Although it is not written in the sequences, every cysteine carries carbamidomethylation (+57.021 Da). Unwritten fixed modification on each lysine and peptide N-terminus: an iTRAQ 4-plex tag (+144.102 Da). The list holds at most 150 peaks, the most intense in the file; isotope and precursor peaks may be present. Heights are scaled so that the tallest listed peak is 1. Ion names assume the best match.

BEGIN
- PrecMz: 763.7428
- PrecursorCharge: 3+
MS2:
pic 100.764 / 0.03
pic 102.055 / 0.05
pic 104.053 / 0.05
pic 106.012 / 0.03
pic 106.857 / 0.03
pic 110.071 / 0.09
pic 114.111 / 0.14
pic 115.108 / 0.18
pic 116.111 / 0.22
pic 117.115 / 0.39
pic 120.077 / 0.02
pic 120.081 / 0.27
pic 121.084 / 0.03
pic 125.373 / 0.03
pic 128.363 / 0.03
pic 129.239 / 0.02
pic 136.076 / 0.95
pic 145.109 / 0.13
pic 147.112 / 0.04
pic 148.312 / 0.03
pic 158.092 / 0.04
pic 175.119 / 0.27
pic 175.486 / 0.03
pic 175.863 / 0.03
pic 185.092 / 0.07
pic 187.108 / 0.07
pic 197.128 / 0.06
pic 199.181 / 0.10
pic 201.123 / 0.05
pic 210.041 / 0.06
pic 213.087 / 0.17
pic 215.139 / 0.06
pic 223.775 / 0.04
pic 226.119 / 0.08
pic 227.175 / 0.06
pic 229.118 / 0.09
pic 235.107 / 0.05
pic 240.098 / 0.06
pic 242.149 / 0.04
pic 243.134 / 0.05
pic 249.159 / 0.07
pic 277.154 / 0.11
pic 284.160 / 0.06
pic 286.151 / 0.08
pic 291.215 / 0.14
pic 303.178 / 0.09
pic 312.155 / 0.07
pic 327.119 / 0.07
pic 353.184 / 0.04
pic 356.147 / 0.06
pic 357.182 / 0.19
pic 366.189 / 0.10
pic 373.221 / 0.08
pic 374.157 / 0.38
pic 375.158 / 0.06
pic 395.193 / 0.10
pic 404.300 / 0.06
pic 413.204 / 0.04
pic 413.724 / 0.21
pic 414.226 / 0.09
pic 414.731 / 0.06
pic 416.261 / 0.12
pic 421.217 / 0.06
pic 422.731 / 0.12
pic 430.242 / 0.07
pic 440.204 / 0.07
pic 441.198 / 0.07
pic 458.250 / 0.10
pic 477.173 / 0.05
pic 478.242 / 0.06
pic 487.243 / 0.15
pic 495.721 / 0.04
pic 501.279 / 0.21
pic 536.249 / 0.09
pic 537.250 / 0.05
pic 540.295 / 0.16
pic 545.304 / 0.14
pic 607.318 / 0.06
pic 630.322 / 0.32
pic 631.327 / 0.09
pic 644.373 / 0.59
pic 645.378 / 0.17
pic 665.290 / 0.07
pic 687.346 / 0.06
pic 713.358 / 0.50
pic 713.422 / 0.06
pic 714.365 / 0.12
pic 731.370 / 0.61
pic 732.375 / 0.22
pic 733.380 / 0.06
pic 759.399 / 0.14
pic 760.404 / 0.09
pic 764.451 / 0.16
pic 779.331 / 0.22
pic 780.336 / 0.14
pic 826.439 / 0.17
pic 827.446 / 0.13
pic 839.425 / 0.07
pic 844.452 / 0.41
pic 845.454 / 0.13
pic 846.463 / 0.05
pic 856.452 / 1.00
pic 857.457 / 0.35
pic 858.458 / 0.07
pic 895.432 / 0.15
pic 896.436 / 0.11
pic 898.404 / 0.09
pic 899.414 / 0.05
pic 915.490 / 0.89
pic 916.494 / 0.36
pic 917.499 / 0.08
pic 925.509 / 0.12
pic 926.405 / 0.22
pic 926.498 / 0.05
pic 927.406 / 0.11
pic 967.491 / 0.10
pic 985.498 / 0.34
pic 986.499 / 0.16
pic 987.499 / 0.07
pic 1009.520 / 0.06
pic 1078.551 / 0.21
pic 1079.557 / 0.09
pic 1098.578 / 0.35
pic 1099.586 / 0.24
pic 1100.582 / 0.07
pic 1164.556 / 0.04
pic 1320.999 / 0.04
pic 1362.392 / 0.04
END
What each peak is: 175.119 [y1] | 303.178 [y2] | 416.261 [y3] | 545.304 [y4] | 644.373 [y5] | 759.399 [y6] | 856.452 [y7] | 985.498 [y8] | 1098.578 [y9] | 373.221 [b2] | 430.242 [b3] | 501.279 [b4] | 630.322 [b5] | 731.370 [b6] | 844.452 [b7] | 915.490 [b8] | 1078.551 [b9] | 158.092 [y1-NH3] | 286.151 [y2-NH3] | 839.425 [y7-NH3] | 967.491 [y8-H2O] | 713.358 [b6-H2O] | 826.439 [b7-H2O] | 185.092 [int(PD-CO)] | 197.128 [int(TL-H2O)] | 199.181 [int(LI-CO)] | 201.123 [int(VE-CO)] | 213.087 [int(PD)] | 215.139 [int(TL)] | 227.175 [int(LI)] | 229.118 [int(VE)] | 235.107 [int(AY)] | 242.149 [int(LQ)] | 243.134 [int(IE)] | 249.159 [int(YL-CO)] | 277.154 [int(YL)] | 312.155 [int(PDV)] | 441.198 [int(EPDV)] | 102.055 [imm. E] | 136.076 [imm. Y] | 145.109 [tag ion] | 114.111 [reporter] | 115.108 [reporter] | 116.111 [reporter] | 117.115 [reporter] | 631.327 [b5+i] | 645.378 [y5+i] | 714.365 [b6-H2O+i] | 732.375 [b6+i] | 733.380 [b6+2i] | 760.404 [y6+i] | 827.446 [b7-H2O+i] | 845.454 [b7+i] | 846.463 [b7+2i] | 857.457 [y7+i] | 858.458 [y7+2i] | 916.494 [b8+i] | 917.499 [b8+2i] | 986.499 [y8+i] | 987.499 [y8+2i] | 1079.557 [b9+i] | 1099.586 [y9+i] | 1100.582 [y9+2i]
First choice: VEGAETLAYLIEPDVELQR
P(correct): 99%
Formula: C99[13C]3H165N24[15N]O34
Calculated mass: 2288.2022 Da
Precursor mass error: +1.9 ppm
Matched intensity: 69%
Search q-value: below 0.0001
Protein: Armadillo repeat-containing protein 8 (Armc8, Q9DBR3)
Protein positions: 298-316
Species: Mus musculus
Neutral mass: 2288.207 Da

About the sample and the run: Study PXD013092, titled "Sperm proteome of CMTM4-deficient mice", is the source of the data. Source organism: Mus musculus. Sample conditions: material: sperm; itraq mix: Cmtm4 knockout and wild type. Digest: trypsin. Measured on Q Exactive.